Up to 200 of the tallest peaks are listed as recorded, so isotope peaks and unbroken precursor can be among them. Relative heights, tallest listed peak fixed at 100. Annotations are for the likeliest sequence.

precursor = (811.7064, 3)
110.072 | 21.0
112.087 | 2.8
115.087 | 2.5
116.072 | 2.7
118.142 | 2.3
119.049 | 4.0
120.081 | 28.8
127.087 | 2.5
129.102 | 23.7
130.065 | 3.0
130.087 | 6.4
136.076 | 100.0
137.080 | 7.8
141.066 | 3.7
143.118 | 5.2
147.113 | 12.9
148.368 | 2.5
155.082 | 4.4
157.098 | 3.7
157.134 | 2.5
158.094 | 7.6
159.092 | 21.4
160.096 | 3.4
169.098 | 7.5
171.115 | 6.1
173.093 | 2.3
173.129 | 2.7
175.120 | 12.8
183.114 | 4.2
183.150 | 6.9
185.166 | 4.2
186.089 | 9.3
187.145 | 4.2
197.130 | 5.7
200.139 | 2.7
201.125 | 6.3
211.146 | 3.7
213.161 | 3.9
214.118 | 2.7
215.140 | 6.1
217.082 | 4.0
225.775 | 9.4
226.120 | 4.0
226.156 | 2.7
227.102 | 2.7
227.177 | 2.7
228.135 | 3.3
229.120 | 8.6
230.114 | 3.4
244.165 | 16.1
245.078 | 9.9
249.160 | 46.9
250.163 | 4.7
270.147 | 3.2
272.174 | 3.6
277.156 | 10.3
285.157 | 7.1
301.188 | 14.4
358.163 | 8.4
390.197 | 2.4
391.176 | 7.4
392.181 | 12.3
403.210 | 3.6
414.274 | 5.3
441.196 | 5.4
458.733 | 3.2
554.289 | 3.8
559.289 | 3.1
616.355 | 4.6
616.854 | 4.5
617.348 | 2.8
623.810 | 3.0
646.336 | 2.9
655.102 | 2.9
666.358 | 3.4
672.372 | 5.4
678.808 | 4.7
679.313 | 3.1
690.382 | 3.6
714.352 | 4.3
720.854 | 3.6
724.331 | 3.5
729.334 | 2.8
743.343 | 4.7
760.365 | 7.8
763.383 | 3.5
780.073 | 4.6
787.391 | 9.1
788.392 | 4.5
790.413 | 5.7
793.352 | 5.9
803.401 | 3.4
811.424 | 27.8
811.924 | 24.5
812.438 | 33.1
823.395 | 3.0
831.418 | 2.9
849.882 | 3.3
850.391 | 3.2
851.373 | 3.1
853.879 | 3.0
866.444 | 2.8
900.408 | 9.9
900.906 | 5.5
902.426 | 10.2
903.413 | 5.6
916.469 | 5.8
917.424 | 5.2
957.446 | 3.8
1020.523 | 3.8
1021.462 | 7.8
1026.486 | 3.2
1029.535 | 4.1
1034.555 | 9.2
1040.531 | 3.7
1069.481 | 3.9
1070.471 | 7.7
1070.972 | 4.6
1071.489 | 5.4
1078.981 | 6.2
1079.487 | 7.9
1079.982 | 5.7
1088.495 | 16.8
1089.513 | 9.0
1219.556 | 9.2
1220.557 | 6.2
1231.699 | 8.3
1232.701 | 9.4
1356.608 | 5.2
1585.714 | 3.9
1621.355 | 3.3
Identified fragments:
| m/z | ion |
|---|---|
| 110.07 | immonium H |
| 127.09 | GP-CO internal |
| 129.10 | y1-H2O |
| 130.09 | y1-NH3 |
| 136.08 | immonium Y |
| 137.08 | immonium Y+i |
| 143.12 | LG-CO internal |
| 147.11 | y1 |
| 155.08 | GP internal |
| 159.09 | immonium W |
| 160.10 | immonium W+i |
| 171.12 | LG internal |
| 173.13 | SL-CO internal |
| 183.11 | SL-H2O internal |
| 187.15 | LT-CO internal |
| 197.13 | LT-H2O internal |
| 200.14 | LN-CO internal |
| 201.13 | SL internal |
| 215.14 | LT internal |
| 217.08 | DE-CO internal |
| 226.16 | y2-H2O |
| 228.14 | LN internal |
| 229.12 | LD internal |
| 244.17 | y2 |
| 245.08 | DE internal |
| 249.16 | a2 |
| 250.16 | a2+i |
| 277.16 | b2 |
| 301.19 | y3 |
| 358.16 | LDE internal |
| 392.18 | b3 |
| 414.27 | y4 |
| 672.37 | y7 |
| 678.81 | y12²⁺ |
| 679.31 | y12²⁺+i |
| 787.39 | y8 |
| 788.39 | y8+i |
| 793.35 | y14²⁺ |
| 849.88 | y15²⁺ |
| 900.41 | y16²⁺ |
| 900.91 | y16²⁺+i |
| 902.43 | y9 |
| 1021.46 | y18²⁺ |
| 1070.47 | y19-NH3²⁺ |
| 1070.97 | y19-NH3²⁺+i |
| 1071.49 | y10-NH3 |
| 1078.98 | y19²⁺ |
| 1079.49 | y19²⁺+i |
| 1079.98 | y19²⁺+2i |
| 1088.50 | y10 |
| 1219.56 | y11 |
| 1220.56 | y11+i |
| 1356.61 | y12 |
Candidates: {"YLDELTLNDHMWDDGNSLGPK": 0.99}
Modified residues: none
Monoisotopic mass: 2432.0954 Da
Intensity explained: 55%
Backbone bonds with an ion: 15 of 20
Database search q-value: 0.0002
Order not shown by the fragments: Y1-L2, E4-L5, N8-D9, G15-S17

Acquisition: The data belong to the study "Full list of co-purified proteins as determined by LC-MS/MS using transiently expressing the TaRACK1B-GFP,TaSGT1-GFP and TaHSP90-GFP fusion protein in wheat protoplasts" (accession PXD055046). The origin of the sample is Triticum aestivum. Experimental condition: material: protoplasts; genotype: transient expression of TaSGT1-GFP; treatment: bait TaSGT1-GFP; time: 16 h after transfection; extract: immunoprecipitation eluate. Protease: trypsin. The fragmentation method was HCD.